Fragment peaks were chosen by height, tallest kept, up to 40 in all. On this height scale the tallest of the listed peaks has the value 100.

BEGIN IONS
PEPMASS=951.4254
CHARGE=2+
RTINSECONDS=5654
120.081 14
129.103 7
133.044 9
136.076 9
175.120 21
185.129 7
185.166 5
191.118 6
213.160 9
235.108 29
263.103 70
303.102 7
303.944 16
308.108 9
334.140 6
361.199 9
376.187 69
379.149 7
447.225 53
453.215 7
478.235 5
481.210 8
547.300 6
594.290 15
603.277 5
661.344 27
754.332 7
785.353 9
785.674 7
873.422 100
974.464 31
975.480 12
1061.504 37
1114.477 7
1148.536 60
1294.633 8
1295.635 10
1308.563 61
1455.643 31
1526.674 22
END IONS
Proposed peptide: DFIAFC(cam)SSTPDNVSWR (very high, 99%)
Mods: carbamidomethylation on C6
Formula: C84H120N22O27S
Error: -2.7 ppm
Matched intensity: 82%
Cleavages seen: 12 of 15
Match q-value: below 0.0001
Protein: Caspase-1 (Casp1, P29452)
Protein positions: 324-339
Peak labels: 873.422 y7 | 263.103 b2 | 376.187 b3 | 1308.563 y11 | 1148.536 y10 | 447.225 b4 | 1061.504 y9 | 1455.643 y12 | 974.464 y8 | 235.108 a2 | 661.344 y5 | 1526.674 y13 | 175.120 y1 | 594.290 b5 | 120.081 immonium F | 133.044 immonium C(cam) | 361.199 y2 | 308.108 FC(cam) internal | 185.129 IA internal | 754.332 b6 | 547.300 y4

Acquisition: Material from Mus musculus was analysed. The sample: genotype: wild type; health: healthy. The protease here was trypsin. The fragmentation method was HCD, and the measurements were made on Q Exactive HF-X.